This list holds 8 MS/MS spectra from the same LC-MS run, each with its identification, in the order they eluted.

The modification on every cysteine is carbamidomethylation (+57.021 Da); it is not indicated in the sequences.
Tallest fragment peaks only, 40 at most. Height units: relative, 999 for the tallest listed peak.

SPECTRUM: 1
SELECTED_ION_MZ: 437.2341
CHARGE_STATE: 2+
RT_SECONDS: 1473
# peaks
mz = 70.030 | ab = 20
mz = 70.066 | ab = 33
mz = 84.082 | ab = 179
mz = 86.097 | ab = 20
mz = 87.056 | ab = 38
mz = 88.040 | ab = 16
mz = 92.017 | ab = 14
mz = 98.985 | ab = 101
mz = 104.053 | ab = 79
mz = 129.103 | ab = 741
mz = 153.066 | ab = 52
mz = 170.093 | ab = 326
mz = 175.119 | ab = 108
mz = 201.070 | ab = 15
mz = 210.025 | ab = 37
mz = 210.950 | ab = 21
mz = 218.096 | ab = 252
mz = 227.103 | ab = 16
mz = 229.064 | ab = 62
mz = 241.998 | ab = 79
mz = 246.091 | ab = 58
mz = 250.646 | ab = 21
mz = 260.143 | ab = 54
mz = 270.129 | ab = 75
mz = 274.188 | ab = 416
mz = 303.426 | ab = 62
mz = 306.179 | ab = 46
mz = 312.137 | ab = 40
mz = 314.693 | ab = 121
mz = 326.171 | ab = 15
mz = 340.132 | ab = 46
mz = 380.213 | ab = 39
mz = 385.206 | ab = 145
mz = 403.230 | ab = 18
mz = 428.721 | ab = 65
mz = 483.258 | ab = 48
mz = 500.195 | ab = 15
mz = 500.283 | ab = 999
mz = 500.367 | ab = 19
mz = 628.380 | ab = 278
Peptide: NMKPEVR
ID confidence: high
Elemental formula: C36H64N12O11S | Error: -0.2 ppm | Intensity explained: 61%
Ions assigned:
175.12 → y(1) +R
274.19 → y(2) +V
403.23 → y(3) +E
500.28 → y(4) +P
250.65 → y(4)²⁺
628.38 → y(5) +K
314.69 → y(5)²⁺
380.21 → y(6)²⁺ +M
246.09 → b(2) +NM
483.26 → y(4)-NH3
306.18 → y(5)-NH3²⁺
229.06 → b(2)-NH3
87.06 → a(1)
218.10 → a(2)
428.72 → parent-NH3²⁺
227.10 → int PE
260.14 → int MK
326.17 → int PEV
70.07 → immonium P
84.08 → immonium K-NH3
104.05 → immonium M

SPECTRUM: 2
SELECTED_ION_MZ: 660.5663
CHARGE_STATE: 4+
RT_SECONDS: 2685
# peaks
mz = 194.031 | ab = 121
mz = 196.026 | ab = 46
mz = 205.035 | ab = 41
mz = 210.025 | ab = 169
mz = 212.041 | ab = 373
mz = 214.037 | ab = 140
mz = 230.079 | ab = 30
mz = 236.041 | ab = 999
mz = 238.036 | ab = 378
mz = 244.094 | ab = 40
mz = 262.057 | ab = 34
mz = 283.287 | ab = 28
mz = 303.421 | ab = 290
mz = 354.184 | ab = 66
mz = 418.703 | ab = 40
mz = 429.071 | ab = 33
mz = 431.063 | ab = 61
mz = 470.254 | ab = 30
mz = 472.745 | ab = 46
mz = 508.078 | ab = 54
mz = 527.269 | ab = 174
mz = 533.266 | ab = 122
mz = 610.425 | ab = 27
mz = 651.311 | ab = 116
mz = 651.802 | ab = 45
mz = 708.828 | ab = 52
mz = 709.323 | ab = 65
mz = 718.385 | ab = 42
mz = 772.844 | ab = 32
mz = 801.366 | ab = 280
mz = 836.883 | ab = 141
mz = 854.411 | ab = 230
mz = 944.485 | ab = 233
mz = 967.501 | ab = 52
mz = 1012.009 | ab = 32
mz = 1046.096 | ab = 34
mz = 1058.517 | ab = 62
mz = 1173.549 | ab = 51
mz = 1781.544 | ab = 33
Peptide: NRQQPTELAGGADGADNPEGKTAGER
ID confidence: fairly high
Elemental formula: C105H171N37O43 | Error: +1.1 ppm | Intensity explained: 37%
Ions assigned:
533.27 → y(5)
718.39 → y(7) +GK
944.49 → y(9) +PE
472.75 → y(9)²⁺
1058.52 → y(10) +N
1173.55 → y(11) +D
651.31 → y(13)²⁺ +GA
708.83 → y(14)²⁺ +D
772.84 → y(16)²⁺ +GA
801.37 → y(17)²⁺ +G
836.88 → y(18)²⁺ +A
527.27 → b(4)
854.41 → b(7) +PTE
967.50 → b(8) +L
354.18 → b(6)-H2O²⁺
418.70 → b(7)-H2O²⁺
244.09 → int GAD

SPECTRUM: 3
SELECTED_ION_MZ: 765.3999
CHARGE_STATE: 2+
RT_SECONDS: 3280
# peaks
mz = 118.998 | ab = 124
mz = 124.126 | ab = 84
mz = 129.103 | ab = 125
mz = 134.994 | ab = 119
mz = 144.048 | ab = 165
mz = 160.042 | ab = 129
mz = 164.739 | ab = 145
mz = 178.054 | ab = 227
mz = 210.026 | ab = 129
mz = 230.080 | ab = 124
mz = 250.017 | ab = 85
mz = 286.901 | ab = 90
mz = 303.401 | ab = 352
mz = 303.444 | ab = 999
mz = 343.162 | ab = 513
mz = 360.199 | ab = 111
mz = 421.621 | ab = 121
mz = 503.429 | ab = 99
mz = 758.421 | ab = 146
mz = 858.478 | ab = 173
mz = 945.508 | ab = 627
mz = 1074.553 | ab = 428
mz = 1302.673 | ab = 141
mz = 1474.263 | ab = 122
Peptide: INDLESTNAVLNAR
ID confidence: fairly high
Elemental formula: C63H108N20O24 | Error: +0.5 ppm | Intensity explained: 37%
Ions assigned:
360.20 → y(3) +NAR
858.48 → y(8)
945.51 → y(9) +S
1074.55 → y(10) +E
1302.67 → y(12) +DL
343.16 → b(3) +IND

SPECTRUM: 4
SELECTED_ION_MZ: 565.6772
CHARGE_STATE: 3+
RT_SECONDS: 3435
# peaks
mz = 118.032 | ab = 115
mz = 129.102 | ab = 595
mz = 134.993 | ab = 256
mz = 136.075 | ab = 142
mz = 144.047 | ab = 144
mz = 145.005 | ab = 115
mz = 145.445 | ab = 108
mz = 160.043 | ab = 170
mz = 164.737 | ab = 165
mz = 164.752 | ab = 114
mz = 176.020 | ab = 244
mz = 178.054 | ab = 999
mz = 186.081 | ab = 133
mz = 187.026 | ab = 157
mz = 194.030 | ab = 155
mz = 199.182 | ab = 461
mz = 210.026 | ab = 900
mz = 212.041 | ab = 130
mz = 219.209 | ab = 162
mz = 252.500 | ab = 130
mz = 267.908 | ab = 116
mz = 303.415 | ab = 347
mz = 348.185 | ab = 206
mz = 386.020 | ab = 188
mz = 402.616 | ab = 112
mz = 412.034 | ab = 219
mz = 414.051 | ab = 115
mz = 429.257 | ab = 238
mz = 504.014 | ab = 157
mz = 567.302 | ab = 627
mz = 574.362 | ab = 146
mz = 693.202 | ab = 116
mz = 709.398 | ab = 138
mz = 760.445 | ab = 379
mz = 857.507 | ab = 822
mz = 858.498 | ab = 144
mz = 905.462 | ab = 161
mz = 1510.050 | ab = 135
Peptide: IIKLNQGAPSVLLNSK
ID confidence: fairly high
Elemental formula: C76H135N21O22 | Error: +0.4 ppm | Intensity explained: 29%
Ions assigned:
348.19 → y(3) +NSK
574.36 → y(5) +LL
760.45 → y(7) +SV
857.51 → y(8) +P
429.26 → y(8)²⁺
129.10 → y(1)-H2O
199.18 → a(2)

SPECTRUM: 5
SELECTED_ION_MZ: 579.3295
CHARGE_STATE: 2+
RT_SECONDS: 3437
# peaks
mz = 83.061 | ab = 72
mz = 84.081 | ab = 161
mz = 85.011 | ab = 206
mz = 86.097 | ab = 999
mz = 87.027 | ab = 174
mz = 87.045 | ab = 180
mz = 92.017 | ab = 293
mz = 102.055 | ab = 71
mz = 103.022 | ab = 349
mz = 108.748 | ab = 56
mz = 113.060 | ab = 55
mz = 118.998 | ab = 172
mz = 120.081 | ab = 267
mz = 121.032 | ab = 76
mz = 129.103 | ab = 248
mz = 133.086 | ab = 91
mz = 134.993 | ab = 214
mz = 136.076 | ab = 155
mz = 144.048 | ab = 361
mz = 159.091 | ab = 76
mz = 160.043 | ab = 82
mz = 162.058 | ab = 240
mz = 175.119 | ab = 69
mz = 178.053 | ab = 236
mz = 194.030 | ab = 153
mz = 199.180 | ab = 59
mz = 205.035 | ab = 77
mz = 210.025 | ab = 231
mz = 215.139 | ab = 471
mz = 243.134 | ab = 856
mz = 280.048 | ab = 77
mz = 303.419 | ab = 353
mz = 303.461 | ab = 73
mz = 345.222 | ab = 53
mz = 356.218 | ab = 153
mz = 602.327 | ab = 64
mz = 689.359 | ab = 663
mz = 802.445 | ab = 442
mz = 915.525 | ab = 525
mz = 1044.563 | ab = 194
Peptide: IELLSEQGLR
ID confidence: high
Elemental formula: C50H88N14O17 | Error: -0.6 ppm | Intensity explained: 49%
Ions assigned:
175.12 → y(1) +R
345.22 → y(3) +GL
602.33 → y(5) +EQ
689.36 → y(6) +S
802.45 → y(7) +L
915.53 → y(8) +L
1044.56 → y(9) +E
243.13 → b(2) +IE
356.22 → b(3) +L
215.14 → a(2)
86.10 → immonium L/I
102.06 → immonium E

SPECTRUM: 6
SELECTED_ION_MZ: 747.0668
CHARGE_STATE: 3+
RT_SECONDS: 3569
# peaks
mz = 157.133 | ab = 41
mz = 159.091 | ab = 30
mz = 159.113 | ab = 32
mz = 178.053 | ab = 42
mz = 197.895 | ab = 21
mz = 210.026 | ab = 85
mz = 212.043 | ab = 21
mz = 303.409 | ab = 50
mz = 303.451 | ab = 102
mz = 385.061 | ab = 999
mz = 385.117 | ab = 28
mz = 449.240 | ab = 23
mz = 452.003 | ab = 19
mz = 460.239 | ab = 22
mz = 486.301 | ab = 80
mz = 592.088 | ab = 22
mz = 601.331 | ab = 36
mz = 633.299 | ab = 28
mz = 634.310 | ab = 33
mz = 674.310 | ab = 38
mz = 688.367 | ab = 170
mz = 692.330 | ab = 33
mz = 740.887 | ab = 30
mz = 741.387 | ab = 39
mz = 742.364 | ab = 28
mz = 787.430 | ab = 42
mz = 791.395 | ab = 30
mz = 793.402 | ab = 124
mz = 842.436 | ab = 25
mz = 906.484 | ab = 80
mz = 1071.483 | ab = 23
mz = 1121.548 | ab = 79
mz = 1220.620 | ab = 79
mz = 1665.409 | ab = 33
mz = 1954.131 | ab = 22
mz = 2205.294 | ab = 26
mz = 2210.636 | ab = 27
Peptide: ALIEEHELGEVLLSEKSSGAK
ID confidence: fairly high
Elemental formula: C97H163N25O35 | Error: +1.9 ppm | Intensity explained: 25%
Ions assigned:
449.24 → y(5)
793.40 → y(8) +SEK
906.48 → y(9) +L
842.44 → y(16)²⁺
1121.55 → b(10)
1220.62 → b(11) +V
688.37 → y(7)-H2O
157.13 → a(2)
741.39 → parent-NH3³⁺

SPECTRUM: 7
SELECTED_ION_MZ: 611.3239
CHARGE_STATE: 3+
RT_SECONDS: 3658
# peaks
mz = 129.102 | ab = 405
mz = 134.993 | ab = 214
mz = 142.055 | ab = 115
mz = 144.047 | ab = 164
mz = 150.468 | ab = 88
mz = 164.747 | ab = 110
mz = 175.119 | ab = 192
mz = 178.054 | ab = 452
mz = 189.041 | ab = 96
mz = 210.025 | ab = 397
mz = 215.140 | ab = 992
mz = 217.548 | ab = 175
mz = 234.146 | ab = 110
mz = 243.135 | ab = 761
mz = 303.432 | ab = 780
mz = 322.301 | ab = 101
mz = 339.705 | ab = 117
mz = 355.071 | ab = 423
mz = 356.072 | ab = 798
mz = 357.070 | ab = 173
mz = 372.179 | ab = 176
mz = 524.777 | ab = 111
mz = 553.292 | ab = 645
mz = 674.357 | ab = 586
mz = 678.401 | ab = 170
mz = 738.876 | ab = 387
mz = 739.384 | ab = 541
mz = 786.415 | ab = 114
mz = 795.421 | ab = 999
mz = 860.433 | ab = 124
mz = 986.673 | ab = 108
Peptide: IELEEIGPSADFSIRR
ID confidence: fairly high
Elemental formula: C80H130N22O27 | Error: +1.3 ppm | Intensity explained: 54%
Ions assigned:
175.12 → y(1) +R
678.40 → y(5)
339.71 → y(5)²⁺
524.78 → y(9)²⁺
553.29 → y(10)²⁺ +G
674.36 → y(12)²⁺ +EI
738.88 → y(13)²⁺ +E
795.42 → y(14)²⁺ +L
243.14 → b(2) +IE
786.42 → y(14)-H2O²⁺
215.14 → a(2)
372.18 → int ELE
739.38 → y(13)²⁺ isotope

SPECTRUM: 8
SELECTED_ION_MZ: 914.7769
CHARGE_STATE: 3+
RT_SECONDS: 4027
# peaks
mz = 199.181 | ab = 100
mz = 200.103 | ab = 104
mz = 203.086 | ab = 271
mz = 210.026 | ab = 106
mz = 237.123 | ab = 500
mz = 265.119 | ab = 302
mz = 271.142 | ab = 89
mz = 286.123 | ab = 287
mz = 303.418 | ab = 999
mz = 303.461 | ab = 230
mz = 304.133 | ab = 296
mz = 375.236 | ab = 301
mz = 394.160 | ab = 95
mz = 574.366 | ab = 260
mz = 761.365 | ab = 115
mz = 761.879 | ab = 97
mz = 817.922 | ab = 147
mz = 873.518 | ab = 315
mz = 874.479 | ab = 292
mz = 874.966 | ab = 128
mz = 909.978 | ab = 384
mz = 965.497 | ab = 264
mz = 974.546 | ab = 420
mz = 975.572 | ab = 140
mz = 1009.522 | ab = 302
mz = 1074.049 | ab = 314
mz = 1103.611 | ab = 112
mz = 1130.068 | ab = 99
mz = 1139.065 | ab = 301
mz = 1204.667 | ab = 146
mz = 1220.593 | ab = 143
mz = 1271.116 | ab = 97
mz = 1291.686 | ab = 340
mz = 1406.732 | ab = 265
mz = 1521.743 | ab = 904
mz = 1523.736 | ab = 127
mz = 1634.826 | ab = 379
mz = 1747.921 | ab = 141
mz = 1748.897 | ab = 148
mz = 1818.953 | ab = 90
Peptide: AMTYEEAQALIDDSTETGEIAKSLR
ID confidence: high
Elemental formula: C115H188N30O45S | Error: +0.8 ppm | Intensity explained: 67%
Ions assigned:
375.24 → y(3) +SLR
574.37 → y(5) +AK
873.52 → y(8) +GEI
1103.61 → y(10) +ET
1204.67 → y(11) +T
1291.69 → y(12) +S
1406.73 → y(13) +D
1521.74 → y(14) +D
761.37 → y(14)²⁺
1634.83 → y(15) +I
817.92 → y(15)²⁺
1747.92 → y(16) +L
1818.95 → y(17) +A
909.98 → y(17)²⁺
1009.52 → y(19)²⁺ +AQ
1074.05 → y(20)²⁺ +E
203.09 → b(2) +AM
304.13 → b(3) +T
965.50 → y(18)-NH3²⁺
1130.07 → y(21)-NH3²⁺
286.12 → b(3)-H2O
200.10 → int AQ
237.12 → int TY-CO
265.12 → int TY
271.14 → int AQA
394.16 → int TYE

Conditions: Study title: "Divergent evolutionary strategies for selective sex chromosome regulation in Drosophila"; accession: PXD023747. Species: Drosophila virilis. FLAG pull-down; on-bead trypsin digestion, reduction, alkylation, desalting; Ultimate 3000 nanoLC, 15 cm ReproSil C18-AQ column, 50-min acetonitrile gradient; Q Exactive HF, data-dependent top-10 acquisition, label-free. Experimental condition: treatment: FLAG pull-down of MSL2vir-FLAG; extract: anti-FLAG affinity purification, on-bead tryptic digest. Enzymatic digestion was performed using trypsin. Acquisition: HCD on Q Exactive HF.